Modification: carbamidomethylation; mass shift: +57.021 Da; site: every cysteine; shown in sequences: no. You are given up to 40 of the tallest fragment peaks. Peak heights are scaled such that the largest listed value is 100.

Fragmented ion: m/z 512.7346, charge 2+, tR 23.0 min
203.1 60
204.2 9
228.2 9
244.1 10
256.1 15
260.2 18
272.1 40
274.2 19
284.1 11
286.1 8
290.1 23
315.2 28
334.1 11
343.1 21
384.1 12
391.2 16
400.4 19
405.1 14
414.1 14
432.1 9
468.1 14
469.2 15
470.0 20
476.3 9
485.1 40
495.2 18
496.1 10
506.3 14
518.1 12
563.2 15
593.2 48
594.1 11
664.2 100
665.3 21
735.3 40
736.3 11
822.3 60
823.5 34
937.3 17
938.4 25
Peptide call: SDSAASDMIK
Confidence in the match: firm
Modifications: none
Elemental formula: C40H69N11O18S
Monoisotopic mass: 1023.4543 Da
Mass error: +0.4 ppm
Explained intensity: 64%
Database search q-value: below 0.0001
Taxon: Bacillus subtilis
Neutral mass: 1023.455 Da
Order taken from the database: I9-K10
Peak assignments:
260.2: y2 +IK
391.2: y3 +M
506.3: y4 +D
593.2: y5 +S
664.2: y6 +A
735.3: y7 +A
822.3: y8 +S
937.3: y9 +D
469.2: y9++
203.1: b2 +SD
290.1: b3 +S
432.1: b5 +AA
272.1: b3-H2O
343.1: b4-H2O
414.1: b5-H2O
594.1: y5 iso1
665.3: y6 iso1
736.3: y7 iso1
823.5: y8 iso1

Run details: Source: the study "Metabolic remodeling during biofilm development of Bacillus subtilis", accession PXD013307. This sample is of Bacillus subtilis subsp. subtilis NCIB 3610 = ATCC 6051 = DSM 10 origin. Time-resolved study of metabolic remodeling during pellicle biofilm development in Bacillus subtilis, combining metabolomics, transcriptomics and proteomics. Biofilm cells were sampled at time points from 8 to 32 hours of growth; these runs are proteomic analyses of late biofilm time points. Recorded for this sample: strain: NCIB 3610; material: pellicle biofilm cells; time: 28 h. The protein sample was treated with trypsin for digestion. Dissociation method: HCD. Low-resolution MS/MS; allow 0.5 m/z on fragment masses.